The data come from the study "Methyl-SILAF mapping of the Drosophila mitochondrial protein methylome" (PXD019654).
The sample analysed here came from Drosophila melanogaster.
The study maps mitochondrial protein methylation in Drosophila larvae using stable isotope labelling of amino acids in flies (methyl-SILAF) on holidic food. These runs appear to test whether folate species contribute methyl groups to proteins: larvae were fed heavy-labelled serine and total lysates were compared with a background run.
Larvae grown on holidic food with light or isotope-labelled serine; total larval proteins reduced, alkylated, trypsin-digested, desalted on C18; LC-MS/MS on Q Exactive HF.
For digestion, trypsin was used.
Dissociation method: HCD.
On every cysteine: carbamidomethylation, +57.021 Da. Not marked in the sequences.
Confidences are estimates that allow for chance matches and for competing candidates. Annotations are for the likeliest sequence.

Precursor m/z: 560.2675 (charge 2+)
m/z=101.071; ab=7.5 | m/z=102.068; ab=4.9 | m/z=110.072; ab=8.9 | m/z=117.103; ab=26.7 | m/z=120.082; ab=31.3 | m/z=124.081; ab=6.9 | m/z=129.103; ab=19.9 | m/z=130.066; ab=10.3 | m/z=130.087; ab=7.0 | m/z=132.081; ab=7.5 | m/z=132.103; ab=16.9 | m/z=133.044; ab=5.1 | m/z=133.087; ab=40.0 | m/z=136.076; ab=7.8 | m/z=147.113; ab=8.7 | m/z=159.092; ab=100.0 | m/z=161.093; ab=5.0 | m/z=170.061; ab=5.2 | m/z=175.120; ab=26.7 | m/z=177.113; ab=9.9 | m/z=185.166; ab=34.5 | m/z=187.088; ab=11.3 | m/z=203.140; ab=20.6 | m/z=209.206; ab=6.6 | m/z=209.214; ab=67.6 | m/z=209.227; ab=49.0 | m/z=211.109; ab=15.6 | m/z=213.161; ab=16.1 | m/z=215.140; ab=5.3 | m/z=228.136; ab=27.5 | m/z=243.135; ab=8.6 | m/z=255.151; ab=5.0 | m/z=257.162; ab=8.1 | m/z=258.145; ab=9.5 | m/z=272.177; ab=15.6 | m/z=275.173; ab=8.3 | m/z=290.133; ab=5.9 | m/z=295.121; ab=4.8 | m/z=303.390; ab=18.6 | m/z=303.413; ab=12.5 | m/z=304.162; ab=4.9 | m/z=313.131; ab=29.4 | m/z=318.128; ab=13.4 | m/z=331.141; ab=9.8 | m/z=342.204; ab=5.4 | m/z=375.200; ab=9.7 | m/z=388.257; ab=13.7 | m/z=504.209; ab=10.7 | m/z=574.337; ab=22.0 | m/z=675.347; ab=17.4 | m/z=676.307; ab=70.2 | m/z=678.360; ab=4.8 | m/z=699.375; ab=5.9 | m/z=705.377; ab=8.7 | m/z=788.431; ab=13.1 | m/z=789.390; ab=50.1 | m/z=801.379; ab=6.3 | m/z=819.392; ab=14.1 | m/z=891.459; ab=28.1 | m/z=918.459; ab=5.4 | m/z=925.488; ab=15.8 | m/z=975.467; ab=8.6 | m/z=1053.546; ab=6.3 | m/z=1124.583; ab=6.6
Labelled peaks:
- immonium W, 159.092
- y1, 175.120
- y2, 304.162
- b3-H2O, 313.131
- b3, 331.141
- y3, 375.200
- y5, 676.307
- y6, 789.390
- y7, 975.467
Sequence: GSWLDWAER (prob. 99%)
Molecular formula: C51H70N14O15
Theoretical neutral mass: 1118.5145 Da
Explained intensity: 28%
Cleavages seen: 6 of 8
Observed mass: 1118.520 Da
Peptide ends: one end was not made by the enzyme
Order not fixed by the main ion series: G1-S2, D5-W6